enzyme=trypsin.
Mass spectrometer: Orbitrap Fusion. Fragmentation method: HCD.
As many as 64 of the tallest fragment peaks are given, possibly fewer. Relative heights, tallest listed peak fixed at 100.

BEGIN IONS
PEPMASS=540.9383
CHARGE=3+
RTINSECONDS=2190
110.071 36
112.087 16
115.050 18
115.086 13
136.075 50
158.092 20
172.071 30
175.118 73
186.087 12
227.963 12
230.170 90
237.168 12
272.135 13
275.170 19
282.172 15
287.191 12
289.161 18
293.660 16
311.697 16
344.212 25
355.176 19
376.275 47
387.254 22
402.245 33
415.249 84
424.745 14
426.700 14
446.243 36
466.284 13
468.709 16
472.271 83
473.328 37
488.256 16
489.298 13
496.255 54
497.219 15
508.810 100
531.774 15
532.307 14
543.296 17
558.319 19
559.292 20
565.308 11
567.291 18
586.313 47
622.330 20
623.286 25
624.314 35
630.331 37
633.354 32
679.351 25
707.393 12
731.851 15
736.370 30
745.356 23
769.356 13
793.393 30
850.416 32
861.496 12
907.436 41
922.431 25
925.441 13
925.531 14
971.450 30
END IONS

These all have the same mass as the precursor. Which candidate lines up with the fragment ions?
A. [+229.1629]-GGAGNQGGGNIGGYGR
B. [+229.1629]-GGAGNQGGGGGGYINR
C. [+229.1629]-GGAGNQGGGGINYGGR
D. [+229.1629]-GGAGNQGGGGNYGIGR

B
b and y ions matched to peaks: 11 for A, 15 for B, 12 for C and 13 for D.

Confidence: 0.99
Labelled peaks: 175.118 y1 | 289.161 y2 | 402.245 y3 | 565.308 y4 | 622.330 y5 | 679.351 y6 | 736.370 y7 | 793.393 y8 | 850.416 y9 | 907.436 y10 | 287.191 b1 | 344.212 b2 | 415.249 b3 | 472.271 b4 | 586.313 b5 | 158.092 y1-NH3 | 272.135 y2-NH3 | 387.254 a3 | 558.319 a5 | 172.071 internal GGG | 186.087 internal GAG | 112.087 imm. R-NH3 | 136.075 imm. Y | 230.170 tag ion